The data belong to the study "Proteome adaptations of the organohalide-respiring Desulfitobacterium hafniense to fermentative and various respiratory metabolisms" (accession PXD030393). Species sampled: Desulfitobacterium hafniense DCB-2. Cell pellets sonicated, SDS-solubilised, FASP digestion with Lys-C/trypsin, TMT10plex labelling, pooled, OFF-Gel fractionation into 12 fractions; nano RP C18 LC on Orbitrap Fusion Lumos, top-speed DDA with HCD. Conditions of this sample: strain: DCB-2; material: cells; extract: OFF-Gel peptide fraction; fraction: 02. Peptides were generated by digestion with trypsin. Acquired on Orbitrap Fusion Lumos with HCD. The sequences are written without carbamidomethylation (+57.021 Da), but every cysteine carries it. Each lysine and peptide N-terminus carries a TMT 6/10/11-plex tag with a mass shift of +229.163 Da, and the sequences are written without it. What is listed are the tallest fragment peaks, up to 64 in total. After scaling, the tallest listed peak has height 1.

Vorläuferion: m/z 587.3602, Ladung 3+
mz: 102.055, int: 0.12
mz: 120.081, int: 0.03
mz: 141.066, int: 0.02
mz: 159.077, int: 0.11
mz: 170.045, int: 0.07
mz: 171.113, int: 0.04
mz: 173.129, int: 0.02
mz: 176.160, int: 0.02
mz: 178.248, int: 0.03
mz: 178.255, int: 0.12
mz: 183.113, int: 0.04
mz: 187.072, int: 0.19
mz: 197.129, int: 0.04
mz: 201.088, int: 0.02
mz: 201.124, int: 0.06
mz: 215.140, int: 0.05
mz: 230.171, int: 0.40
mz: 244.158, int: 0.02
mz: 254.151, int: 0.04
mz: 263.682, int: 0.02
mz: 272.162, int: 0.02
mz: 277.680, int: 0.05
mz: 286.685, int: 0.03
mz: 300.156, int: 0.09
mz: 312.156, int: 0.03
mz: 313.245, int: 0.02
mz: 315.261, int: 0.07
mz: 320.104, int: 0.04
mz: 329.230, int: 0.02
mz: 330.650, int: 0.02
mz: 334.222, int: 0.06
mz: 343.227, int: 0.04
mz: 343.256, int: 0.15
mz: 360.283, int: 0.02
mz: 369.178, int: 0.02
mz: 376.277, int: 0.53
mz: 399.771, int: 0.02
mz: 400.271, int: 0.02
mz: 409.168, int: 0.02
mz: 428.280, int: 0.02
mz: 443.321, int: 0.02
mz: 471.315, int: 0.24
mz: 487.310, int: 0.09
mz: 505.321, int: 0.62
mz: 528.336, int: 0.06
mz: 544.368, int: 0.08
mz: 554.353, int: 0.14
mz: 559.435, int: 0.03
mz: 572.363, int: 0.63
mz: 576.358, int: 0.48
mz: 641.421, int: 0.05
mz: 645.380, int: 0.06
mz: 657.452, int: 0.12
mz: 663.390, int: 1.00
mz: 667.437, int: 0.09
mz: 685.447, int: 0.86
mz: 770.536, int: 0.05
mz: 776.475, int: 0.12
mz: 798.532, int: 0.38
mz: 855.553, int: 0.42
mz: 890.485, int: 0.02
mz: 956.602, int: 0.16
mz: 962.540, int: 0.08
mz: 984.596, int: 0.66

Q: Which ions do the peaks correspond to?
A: 376.28 -> y1, 505.32 -> y2, 576.36 -> y3, 663.39 -> y4, 776.48 -> y5, 962.54 -> y7, 645.38 -> y10^2, 343.26 -> b1, 471.32 -> b2, 572.36 -> b3, 685.45 -> b4, 798.53 -> b5, 855.55 -> b6, 984.60 -> b7, 487.31 -> y2-H2O, 244.16 -> y2-H2O^2, 554.35 -> b3-H2O, 667.44 -> b4-H2O, 315.26 -> a1, 443.32 -> a2, 544.37 -> a3, 657.45 -> a4, 770.54 -> a5, 956.60 -> a7, 141.07 -> internal SA-H2O, 159.08 -> internal SA, 171.11 -> internal LG, 173.13 -> internal IS-CO, 183.11 -> internal IS-H2O, 187.07 -> internal GE, 197.13 -> internal TL-H2O, 201.09 -> internal AE, 201.12 -> internal IS, 215.14 -> internal TL, 254.15 -> internal ISA-H2O, 272.16 -> internal ISA, 300.16 -> internal LGE, 102.06 -> E immonium, 230.17 -> whole tag

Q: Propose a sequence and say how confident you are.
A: LQTLLGEISAEK
Conf.: 0.99
Alternatives: n/a

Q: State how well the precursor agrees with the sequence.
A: m/z calculated: 587.3572. Resulting error: +5.2 ppm.

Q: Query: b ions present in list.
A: b1, b2, b3, b4, b5, b6 and b7.

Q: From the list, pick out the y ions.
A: y1, y2, y3, y4, y5, y7 and y10.